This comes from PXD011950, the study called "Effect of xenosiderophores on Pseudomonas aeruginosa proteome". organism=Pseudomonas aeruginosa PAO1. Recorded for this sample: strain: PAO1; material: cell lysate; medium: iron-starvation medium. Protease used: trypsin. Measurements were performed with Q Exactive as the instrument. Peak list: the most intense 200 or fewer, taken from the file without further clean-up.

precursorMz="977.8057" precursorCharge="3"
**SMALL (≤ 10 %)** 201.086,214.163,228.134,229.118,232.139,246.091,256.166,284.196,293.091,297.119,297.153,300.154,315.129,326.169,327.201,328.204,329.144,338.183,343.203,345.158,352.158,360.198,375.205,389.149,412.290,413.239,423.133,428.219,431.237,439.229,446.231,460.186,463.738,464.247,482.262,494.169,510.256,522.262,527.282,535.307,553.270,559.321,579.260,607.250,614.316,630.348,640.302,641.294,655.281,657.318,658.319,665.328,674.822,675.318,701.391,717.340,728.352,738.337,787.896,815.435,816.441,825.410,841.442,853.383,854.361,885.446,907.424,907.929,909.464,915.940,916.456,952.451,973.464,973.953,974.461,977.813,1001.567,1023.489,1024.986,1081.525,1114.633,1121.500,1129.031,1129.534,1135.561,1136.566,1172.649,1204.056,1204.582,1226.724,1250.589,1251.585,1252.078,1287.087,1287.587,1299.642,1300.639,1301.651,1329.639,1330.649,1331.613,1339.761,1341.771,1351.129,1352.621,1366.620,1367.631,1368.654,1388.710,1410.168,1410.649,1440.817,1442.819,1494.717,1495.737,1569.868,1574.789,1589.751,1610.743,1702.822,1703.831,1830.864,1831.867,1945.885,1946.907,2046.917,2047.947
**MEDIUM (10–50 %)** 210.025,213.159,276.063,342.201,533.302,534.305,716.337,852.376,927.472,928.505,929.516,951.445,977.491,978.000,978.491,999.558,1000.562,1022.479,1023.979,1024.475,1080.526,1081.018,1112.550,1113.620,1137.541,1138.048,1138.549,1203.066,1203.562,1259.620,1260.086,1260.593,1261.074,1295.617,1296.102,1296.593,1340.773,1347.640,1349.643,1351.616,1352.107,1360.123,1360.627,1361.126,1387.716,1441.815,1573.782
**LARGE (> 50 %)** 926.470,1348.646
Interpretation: IVEANMNLTDQEGEKFWPIYNTYR 0.99
Modified residues: none | Elemental formula: C132H195N33O41S | Calculated mass: 2930.3909 Da | Precursor error: +1.5 ppm | Bond coverage: 19 of 23 | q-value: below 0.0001 | Observed mass: 2930.395 Da
Annotation: 201.086 internal-EA | 213.159 b2 | 214.163 b2 isotope | 228.134 internal-NL | 229.118 internal-VE | 246.091 internal-NM | 297.119 internal-EAN-H2O | 300.154 internal-VEA | 315.129 internal-EAN | 338.183 y2 | 342.201 b3 | 343.203 b3 isotope | 413.239 b4 | 439.229 y3 | 463.738 y7++ | 510.256 b5-NH3 | 527.282 b5 | 553.270 y4 | 640.302 b6-H2O | 641.294 b6-NH3 | 658.319 b6 | 716.337 y5 | 717.340 y5 isotope | 885.446 b8 | 907.424 y14-NH3++ | 907.929 y14-NH3++ isotope | 915.940 y14++ | 926.470 y7 | 927.472 y7 isotope | 973.464 y15++ | 1023.979 y16++ | 1024.475 y16++ isotope | 1080.526 y17++ | 1112.550 y8 | 1129.031 y18-NH3++ | 1129.534 y18-NH3++ isotope | 1137.541 y18++ | 1138.048 y18++ isotope | 1138.549 y18++ 2nd isotope | 1203.066 y19++ | 1203.562 y19++ isotope | 1204.056 y19++ 2nd isotope | 1251.585 y20-NH3++ | 1252.078 y20-NH3++ isotope | 1259.620 y9 | 1260.086 y20++ | 1260.593 y20++ isotope | 1287.087 y21-NH3++ | 1287.587 y21-NH3++ isotope | 1295.617 y21++ | 1351.129 y22-H2O++ | 1351.616 y22-NH3++ | 1352.107 y22-NH3++ isotope | 1360.123 y22++ | 1360.627 y22++ isotope | 1361.126 y22++ 2nd isotope | 1387.716 y10 | 1388.710 y10 isotope | 1573.782 y12 | 1574.789 y12 isotope | 1702.822 y13 | 1703.831 y13 isotope | 1830.864 y14 | 1831.867 y14 isotope | 1945.885 y15